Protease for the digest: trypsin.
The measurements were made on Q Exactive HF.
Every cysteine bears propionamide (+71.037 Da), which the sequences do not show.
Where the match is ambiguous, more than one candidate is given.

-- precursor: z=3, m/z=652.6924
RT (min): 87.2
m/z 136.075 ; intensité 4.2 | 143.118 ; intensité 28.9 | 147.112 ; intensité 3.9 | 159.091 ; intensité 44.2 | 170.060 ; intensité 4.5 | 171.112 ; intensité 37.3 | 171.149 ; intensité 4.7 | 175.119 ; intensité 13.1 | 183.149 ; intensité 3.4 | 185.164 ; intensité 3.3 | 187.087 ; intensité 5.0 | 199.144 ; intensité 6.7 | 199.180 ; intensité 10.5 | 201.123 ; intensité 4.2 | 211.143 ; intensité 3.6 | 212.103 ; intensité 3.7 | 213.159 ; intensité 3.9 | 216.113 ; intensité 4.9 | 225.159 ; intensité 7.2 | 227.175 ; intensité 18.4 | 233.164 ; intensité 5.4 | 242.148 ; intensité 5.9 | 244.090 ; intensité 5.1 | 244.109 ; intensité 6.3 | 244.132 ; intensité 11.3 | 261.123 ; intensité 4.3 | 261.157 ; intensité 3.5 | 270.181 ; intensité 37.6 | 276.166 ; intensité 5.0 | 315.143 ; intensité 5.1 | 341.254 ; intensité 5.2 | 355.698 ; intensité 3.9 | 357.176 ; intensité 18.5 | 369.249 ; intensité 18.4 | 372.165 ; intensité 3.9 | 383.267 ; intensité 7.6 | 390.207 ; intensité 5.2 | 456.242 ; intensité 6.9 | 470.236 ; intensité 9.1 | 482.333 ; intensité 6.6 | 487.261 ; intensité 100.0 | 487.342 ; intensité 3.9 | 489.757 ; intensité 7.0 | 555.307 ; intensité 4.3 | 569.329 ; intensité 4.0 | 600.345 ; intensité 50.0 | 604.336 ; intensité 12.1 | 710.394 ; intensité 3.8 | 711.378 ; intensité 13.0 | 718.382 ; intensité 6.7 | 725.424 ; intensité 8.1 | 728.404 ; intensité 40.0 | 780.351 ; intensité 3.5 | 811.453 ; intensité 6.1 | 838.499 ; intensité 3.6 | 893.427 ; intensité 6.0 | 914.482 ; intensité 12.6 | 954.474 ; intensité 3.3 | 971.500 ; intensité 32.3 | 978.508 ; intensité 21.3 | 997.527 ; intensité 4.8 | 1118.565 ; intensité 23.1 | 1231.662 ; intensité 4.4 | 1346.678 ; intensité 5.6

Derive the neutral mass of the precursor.
First m/z − 1.00728, then × 3: 1955.055 Da.

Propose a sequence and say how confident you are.
AVVVIQDIFGWQLPNTR
Chance of being right: 0.99

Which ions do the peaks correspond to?
143.12 -> a2, 159.09 -> immonium W, 171.11 -> b2, 171.15 -> internal VV-CO, 175.12 -> y1, 183.15 -> internal LP-CO, 185.16 -> internal VI-CO, 199.14 -> internal VV, 211.14 -> internal LP, 212.10 -> internal PN, 213.16 -> internal VI, 216.11 -> internal GW-CO, 233.16 -> internal IF-CO, 242.15 -> internal IQ, 244.11 -> internal GW, 244.13 -> y4++, 261.16 -> internal IF, 270.18 -> b3, 276.17 -> y2, 315.14 -> internal WQ, 341.25 -> a4, 355.70 -> y6-H2O++, 357.18 -> internal IQD, 369.25 -> b4, 372.17 -> internal GWQ, 390.21 -> y3, 456.24 -> internal VIQD, 470.24 -> y4-NH3, 482.33 -> b5, 487.26 -> y4, 600.35 -> y5, 710.39 -> y6-H2O, 711.38 -> y6-NH3, 725.42 -> b7, 728.40 -> y6, 838.50 -> b8, 914.48 -> y7, 954.47 -> y8-NH3, 971.50 -> y8, 1118.57 -> y9, 1231.66 -> y10, 1346.68 -> y11

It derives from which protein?
Carboxymethylenebutenolidase homolog (CMBL, F1N2I5), residues 44 to 60.

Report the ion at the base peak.
m/z 487.261 corresponds to y4, i.e. the last 4 residues (PNTR), charge 1+.

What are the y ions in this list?
y1, y2, y3, y4, y5, y6, y7, y8, y9, y10 and y11.